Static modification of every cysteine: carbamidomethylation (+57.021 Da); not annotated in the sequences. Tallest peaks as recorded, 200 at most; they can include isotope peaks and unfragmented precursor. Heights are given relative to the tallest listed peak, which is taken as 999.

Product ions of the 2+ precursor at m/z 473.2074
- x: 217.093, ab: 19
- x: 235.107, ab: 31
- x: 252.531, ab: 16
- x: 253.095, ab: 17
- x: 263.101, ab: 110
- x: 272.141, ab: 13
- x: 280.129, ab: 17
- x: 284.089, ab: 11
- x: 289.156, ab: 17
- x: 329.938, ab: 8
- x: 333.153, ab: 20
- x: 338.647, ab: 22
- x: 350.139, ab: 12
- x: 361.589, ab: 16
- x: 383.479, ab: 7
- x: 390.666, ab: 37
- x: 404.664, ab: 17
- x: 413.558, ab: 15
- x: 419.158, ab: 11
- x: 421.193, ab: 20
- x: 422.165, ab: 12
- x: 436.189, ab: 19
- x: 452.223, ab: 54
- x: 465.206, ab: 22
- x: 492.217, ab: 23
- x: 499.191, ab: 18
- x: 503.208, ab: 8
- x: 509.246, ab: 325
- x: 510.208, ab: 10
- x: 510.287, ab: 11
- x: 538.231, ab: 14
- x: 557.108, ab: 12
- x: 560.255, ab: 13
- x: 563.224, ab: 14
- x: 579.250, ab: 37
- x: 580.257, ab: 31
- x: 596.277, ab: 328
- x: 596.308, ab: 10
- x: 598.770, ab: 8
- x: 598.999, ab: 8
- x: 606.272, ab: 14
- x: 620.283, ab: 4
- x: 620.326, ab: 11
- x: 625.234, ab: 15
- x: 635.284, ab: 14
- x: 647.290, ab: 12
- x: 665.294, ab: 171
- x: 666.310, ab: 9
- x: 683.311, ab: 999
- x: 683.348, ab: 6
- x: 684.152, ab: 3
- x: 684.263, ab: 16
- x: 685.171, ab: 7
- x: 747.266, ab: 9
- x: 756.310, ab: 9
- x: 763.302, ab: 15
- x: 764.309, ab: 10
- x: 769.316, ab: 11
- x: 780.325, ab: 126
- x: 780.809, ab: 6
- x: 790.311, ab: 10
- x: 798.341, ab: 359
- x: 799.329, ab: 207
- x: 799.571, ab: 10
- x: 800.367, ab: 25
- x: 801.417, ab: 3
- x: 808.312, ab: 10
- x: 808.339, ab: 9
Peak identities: 683.311 y6, 798.341 y7, 596.277 y5, 509.246 y4, 665.294 y6-H2O, 780.325 y7-H2O, 263.101 b2, 452.223 y3, 390.666 y7-H2O 2+, 579.250 y5-NH3, 235.107 a2, 492.217 y4-NH3, 333.153 y6-H2O 2+, 289.156 y2, 272.141 y2-NH3, 422.165 int SGYN, 350.139 b3, 419.158 b4-H2O
Proposed sequence: FDSSGYNR
Estimated confidence: 0.99
Mods: none; Calculated mass: 944.3988 Da; Order not fixed by the main ion series: N7-R8

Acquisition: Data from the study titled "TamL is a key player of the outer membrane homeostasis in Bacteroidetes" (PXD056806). The material is from Flavobacterium johnsoniae. Proteolysis was carried out with trypsin. Which instrument? timsTOF Pro.